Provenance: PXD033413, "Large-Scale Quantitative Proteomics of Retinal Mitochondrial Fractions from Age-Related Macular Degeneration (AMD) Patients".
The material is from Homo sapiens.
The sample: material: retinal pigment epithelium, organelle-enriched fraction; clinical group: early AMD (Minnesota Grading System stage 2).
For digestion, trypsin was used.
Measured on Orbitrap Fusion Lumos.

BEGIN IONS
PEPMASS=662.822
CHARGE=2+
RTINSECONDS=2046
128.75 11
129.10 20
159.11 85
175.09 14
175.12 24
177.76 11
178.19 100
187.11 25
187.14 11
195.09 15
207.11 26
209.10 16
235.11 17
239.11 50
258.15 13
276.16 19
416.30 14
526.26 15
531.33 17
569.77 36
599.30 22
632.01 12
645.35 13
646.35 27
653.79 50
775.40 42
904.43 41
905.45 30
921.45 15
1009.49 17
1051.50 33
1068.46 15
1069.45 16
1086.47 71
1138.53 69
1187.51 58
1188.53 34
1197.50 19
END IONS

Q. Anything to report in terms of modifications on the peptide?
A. Negative.

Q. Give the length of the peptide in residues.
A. It has 11 residues.

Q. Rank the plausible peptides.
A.
1. SVSFEEDDKIR	very high

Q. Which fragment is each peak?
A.
175.12	y1 +R
416.30	y3 +KI
646.35	y5 +DD
775.40	y6 +E
904.43	y7 +E
1051.50	y8 +F
526.26	y8++
1138.53	y9 +S
569.77	y9++
187.11	b2 +SV
159.11	a2

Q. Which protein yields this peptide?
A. Transmembrane 9 superfamily member 2 (TM9SF2, Q99805), residues 272 to 282.

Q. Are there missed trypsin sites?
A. 1 left uncut: after K9.

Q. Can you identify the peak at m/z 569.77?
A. The ion y9++ gives the peak at m/z 569.77; it corresponds to the last 9 residues (SFEEDDKIR), charge 2+.